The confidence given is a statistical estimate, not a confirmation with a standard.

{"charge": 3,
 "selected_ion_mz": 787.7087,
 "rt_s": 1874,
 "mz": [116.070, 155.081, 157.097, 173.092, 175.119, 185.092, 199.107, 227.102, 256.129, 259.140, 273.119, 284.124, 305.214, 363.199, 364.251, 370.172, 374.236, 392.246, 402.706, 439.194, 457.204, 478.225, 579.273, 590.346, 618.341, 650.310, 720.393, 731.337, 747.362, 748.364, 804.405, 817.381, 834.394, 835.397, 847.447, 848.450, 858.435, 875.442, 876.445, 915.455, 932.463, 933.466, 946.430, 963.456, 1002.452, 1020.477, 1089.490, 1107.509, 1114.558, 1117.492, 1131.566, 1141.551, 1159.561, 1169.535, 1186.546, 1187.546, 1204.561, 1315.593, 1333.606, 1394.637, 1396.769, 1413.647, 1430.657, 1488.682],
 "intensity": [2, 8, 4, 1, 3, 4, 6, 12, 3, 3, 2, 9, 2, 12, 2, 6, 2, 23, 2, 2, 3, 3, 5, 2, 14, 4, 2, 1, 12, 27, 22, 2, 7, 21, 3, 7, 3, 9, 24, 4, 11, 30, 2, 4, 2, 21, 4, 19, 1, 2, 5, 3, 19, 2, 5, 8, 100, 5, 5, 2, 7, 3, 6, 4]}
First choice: [TMTpro]-SPEEGAGPEPSGQSPATDSTR (prob. 99%)
Calculated mass: 2360.1053 Da; Share of listed intensity explained: 30%; Bond coverage: 12 of 20; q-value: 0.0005; From protein: Extended synaptotagmin-1 (Esyt1, Q9Z1X1); Position in protein: 4-24; Observed mass: 2360.104 Da; Stretches of unproven order: P2-E3, E4-G5, P8-Q13, S19-T20
Explained peaks:
- y1, 175.12
- int SPA, 256.13
- y2-NH3, 259.14
- int SGQ, 273.12
- int GPE, 284.12
- intact tag, 305.21
- y3, 363.20
- a1, 364.25
- int PSGQ, 370.17
- b1, 392.25
- int PSGQS, 457.20
- y4, 478.23
- y5, 579.27
- a3, 590.35
- b3, 618.34
- y6, 650.31
- y7, 747.36
- b5, 804.41
- y8, 834.39
- a6, 847.45
- b6, 875.44
- b7, 932.46
- y10-NH3, 1002.45
- y11-NH3, 1089.49

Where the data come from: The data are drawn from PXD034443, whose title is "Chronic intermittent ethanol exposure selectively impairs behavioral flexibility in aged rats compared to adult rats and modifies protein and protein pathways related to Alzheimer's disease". organism=Rattus norvegicus. The peptides result from digestion with trypsin. What were the spectra measured on? Q Exactive HF.